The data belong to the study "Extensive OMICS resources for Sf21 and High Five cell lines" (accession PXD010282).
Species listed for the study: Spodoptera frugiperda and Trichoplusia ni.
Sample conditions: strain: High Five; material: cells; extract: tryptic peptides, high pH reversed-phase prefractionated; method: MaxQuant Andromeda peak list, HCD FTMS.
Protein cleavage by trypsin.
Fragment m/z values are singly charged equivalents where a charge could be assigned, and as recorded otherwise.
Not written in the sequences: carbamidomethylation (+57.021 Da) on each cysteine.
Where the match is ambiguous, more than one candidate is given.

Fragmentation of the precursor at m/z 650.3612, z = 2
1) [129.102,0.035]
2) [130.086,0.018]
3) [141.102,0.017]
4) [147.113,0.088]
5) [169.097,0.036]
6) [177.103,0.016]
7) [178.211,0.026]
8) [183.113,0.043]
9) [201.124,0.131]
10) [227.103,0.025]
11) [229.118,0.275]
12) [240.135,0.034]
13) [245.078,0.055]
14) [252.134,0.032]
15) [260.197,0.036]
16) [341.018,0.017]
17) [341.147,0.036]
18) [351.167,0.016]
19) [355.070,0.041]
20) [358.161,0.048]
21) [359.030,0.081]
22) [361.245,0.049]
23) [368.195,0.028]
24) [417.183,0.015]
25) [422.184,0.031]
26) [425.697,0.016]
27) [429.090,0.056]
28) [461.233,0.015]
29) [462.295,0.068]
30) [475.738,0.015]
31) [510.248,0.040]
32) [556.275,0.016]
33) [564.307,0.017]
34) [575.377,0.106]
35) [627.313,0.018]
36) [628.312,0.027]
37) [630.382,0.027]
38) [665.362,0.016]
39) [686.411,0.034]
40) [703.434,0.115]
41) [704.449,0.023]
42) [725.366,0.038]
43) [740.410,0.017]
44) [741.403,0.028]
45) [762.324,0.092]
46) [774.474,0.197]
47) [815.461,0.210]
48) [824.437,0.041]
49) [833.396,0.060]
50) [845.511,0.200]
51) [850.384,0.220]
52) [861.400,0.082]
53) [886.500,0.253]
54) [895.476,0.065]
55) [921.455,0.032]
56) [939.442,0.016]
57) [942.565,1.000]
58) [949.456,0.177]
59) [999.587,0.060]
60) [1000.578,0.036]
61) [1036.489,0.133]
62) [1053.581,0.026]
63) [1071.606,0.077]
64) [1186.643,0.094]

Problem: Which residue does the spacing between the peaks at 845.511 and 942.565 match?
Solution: Delta = 97.054; match: proline (P) (residue mass 97.053).

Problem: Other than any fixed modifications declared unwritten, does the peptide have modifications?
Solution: No reportable modification.

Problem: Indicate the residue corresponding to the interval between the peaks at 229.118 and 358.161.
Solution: The gap equals 129.043 and corresponds to glutamate (E), which has a residue mass of 129.043.

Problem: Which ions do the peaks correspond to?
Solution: 147.113 y1 +K | 260.197 y2 +L | 361.245 y3 +T | 462.295 y4 +T | 575.377 y5 +L | 703.434 y6 +Q | 774.474 y7 +A | 845.511 y8 +A | 942.565 y9 +P | 1071.606 y10 +E | 1186.643 y11 +D | 229.118 b2 +LD | 358.161 b3 +E | 129.102 y1-H2O | 130.086 y1-NH3 | 686.411 y6-NH3 | 201.124 a2 | 141.102 int. PA-CO | 169.097 int. PA | 227.103 int. EP | 240.135 int. PAA | 245.078 int. DE | 368.195 int. PAAQ

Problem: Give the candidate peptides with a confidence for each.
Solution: LDEPAAQLTTLK, probability 99%

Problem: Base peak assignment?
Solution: That peak, m/z 942.565, is y9: the last 9 residues (PAAQLTTLK), charge 1+.

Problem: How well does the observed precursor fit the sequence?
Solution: Theory gives m/z 650.3614; the error is then -0.3 ppm.

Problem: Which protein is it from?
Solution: Uncharacterized protein LOC113493035 (LOC113493035, A0A7E5VE98, Trichoplusia ni), residues 1544 to 1555.